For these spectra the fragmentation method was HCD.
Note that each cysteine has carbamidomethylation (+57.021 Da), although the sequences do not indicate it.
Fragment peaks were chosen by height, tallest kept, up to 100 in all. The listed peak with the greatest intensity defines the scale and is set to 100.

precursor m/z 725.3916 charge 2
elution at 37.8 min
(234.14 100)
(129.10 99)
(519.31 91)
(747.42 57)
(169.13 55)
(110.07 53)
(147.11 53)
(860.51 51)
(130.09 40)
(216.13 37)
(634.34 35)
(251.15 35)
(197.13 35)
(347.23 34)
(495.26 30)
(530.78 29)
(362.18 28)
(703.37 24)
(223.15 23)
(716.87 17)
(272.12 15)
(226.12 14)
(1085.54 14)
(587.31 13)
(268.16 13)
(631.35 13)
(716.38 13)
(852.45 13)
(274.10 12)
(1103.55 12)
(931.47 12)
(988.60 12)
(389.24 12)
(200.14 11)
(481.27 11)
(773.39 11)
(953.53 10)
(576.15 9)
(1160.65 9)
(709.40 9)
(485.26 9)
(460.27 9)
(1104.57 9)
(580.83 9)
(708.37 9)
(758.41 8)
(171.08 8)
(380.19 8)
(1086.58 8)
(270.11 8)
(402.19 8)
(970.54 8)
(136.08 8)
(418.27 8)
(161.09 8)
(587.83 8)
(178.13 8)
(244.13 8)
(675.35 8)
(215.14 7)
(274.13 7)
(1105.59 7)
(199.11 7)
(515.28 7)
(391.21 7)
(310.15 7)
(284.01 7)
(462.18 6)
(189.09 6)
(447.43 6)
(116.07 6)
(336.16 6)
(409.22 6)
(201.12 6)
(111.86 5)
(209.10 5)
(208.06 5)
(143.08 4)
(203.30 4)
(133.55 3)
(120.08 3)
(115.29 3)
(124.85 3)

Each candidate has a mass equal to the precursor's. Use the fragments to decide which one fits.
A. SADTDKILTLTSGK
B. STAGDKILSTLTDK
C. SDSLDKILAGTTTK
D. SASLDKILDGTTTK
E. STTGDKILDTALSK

Final answer: E, STTGDKILDTALSK.

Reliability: confident
Fragment assignments: y2 234.14 | y1-H2O 129.10 | y5 519.31 | y7 747.42 | y1 147.11 | y8 860.51 | y1-NH3 130.09 | y2-H2O 216.13 | y6 634.34 | y3 347.23 | b7 703.37 | parent-NH3²⁺ 716.87 | b3-H2O 272.12 | b11-H2O 1085.54 | y12²⁺ 631.35 | parent-H2O²⁺ 716.38 | int TGD 274.10 | b11 1103.55 | b9 931.47 | y9 988.60 | y11 1160.65 | y11²⁺ 580.83 | b2-H2O 171.08 | y4 418.27 | a2 161.09 | int DK 244.13 | b5 462.18 | b2 189.09 | int LS 201.12